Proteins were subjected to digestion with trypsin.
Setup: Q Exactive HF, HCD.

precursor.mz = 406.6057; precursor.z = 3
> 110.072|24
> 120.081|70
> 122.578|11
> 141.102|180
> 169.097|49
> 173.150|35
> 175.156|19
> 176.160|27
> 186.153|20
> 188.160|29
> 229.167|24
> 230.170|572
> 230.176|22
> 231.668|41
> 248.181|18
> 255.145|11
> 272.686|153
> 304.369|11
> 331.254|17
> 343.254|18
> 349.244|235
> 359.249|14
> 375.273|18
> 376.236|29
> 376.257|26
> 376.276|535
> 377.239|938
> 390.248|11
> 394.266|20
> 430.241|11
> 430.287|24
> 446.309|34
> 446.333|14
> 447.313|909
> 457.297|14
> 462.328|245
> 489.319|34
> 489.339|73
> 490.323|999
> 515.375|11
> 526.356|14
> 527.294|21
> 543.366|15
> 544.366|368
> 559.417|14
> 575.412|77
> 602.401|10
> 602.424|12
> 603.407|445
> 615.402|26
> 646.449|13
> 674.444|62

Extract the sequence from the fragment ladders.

Neutral mass 1216.795 Da (precursor m/z 406.6057, 3+).

Start at 19.018 (water plus a proton) and follow the y series from the C-terminus:
y1 376.276: +357.258 = K(+229.16)
y2 447.313: +71.037 = A
y3 544.366: +97.053 = P
y4 615.402: +71.036 = A
Gap between the last y ion and the whole peptide (MH+): 602.40 = residues not identified by this step

The b ladder begins at 1.007 (a proton) and is read from the N-terminus:
b1 377.239: +376.232 = F with the terminal +229.16
b2 490.323: +113.084 = L/I
b3 603.407: +113.084 = L/I
b4 674.444: +71.037 = A
Delta mass, final b ion to full peptide (MH+ minus water): 525.35 = residues not identified by this step

The matching peptide is [TMT6plex]-FILAPAK[TMT6plex]; 1216.795 Da is its calculated mass. The mass differences alone cannot distinguish L from I.

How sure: 0.99
What each peak is: {"imm. F": 120.081, "int. AP-CO": 141.102, "int. AP": 169.097, "cleaved tag": 230.170, "y3++": 272.686, "a1+": 349.244, "y1-NH3+": 359.249, "y1+": 376.276, "b1+": 377.239, "y2-NH3+": 430.287, "y2+": 447.313, "a2+": 462.328, "b2+": 490.323, "y3-H2O+": 526.356, "y3+": 544.366, "a3+": 575.412, "b3+": 603.407, "y4+": 615.402, "a4+": 646.449, "b4+": 674.444}